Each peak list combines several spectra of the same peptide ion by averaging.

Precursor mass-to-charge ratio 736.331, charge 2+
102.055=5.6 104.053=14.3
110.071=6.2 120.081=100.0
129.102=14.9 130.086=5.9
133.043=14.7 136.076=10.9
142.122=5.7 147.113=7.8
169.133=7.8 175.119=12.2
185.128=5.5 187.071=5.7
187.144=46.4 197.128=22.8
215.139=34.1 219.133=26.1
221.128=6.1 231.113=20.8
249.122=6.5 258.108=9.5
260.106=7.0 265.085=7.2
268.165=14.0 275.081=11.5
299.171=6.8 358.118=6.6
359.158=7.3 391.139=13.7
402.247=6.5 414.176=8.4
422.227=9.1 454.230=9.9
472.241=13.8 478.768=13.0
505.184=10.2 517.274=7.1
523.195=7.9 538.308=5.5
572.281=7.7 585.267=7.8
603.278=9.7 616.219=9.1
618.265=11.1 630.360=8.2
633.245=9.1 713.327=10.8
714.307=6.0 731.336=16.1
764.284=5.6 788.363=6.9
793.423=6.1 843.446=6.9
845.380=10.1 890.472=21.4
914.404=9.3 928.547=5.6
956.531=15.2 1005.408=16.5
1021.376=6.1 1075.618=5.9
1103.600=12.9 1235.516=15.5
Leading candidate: LTAGEMQGGC[Carbamidomethyl]FTIS
Certainty: confident, 99%
Modifications: carbamidomethylation on C10
Formula: C61H98N16O22S2
Calculated monoisotopic mass: 1470.6483 Da
Share of listed intensity explained: 60%
Bonds covered: 8 of 13
Peak identities: 120.08: Imm-F; 187.14: a2; 215.14: b2; 219.13: y2; 197.13: b2-H2O; 231.11: internal FT-H2O; 1005.41: b10; 731.34: b7; 1235.52: b12-H2O; 133.04: Imm-C(cam); 104.05: Imm-M; 268.17: b3-H2O; 472.24: b5; 275.08: internal GGC[Carbamidomethyl]; 713.33: b7-H2O; 845.38: b9; 454.23: b5-H2O; 603.28: b6; 258.11: internal AGE; 585.27: b6-H2O; 359.16: internal TAGE; 260.11: internal MQ; 788.36: b8; 249.12: internal FT; 221.13: internal FT-CO; 714.31: b7-NH3; 187.07: internal GE; 102.06: Imm-E

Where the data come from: The biological material was derived from Escherichia coli. Precursor fragmentation: HCD.